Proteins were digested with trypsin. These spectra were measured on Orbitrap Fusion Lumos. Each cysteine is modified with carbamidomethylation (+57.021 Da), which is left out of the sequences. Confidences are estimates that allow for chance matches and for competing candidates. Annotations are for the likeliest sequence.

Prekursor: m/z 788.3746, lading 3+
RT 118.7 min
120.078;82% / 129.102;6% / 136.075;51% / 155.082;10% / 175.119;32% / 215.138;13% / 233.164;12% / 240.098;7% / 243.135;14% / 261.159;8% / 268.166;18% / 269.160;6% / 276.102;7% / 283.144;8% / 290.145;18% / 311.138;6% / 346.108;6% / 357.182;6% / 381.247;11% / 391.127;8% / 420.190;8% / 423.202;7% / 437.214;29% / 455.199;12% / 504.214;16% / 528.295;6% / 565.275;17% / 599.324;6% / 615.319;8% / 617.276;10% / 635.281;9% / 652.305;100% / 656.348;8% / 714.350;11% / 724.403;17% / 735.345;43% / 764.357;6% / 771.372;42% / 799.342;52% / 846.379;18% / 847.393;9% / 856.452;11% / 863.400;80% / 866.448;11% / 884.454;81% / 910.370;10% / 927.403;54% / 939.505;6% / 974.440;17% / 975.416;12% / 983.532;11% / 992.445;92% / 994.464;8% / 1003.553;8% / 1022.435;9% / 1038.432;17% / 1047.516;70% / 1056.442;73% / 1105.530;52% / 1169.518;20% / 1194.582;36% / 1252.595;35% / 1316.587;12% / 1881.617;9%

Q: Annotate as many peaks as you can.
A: 136.075 Y immonium, 155.082 b2, 175.119 y1, 215.138 internal LE-CO, 233.164 internal FL-CO, 243.135 internal LE, 261.159 internal FL, 268.166 b3, 276.102 internal M(ox)Q, 283.144 y4^2, 290.145 y2, 311.138 internal YF, 381.247 b4, 391.127 internal M(ox)QD, 420.190 y3-NH3, 437.214 y3, 455.199 y7-H2O^2, 504.214 internal LM(ox)QD, 565.275 y4, 599.324 internal PLLM(ox)Q, 635.281 y5-NH3, 652.305 y5, 656.348 b6, 714.350 internal PLLM(ox)QD, 735.345 y6-CH4SO, 771.372 b7, 799.342 y6, 863.400 y7-CH4SO, 866.448 b8-H2O, 884.454 b8, 910.370 y7-NH3, 927.403 y7, 992.445 y8-CH4SO, 1038.432 y8-H2O, 1047.516 b9, 1056.442 y8, 1105.530 y9-CH4SO, 1169.518 y9, 1194.582 b10, 1252.595 y10-CH4SO, 1316.587 y10

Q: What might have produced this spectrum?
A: GPLLM(ox)QDIYFLEQM(ox)SQFDR (0.99)

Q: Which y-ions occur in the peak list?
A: y1, y2, y3, y4, y5, y6, y7, y8, y9 and y10.

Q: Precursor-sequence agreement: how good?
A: Calculation gives m/z 788.3731, hence an error of +2.0 ppm.

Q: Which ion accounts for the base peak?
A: At m/z 652.305 the ion is y5, which denotes the last 5 residues (SQFDR), charge 1+.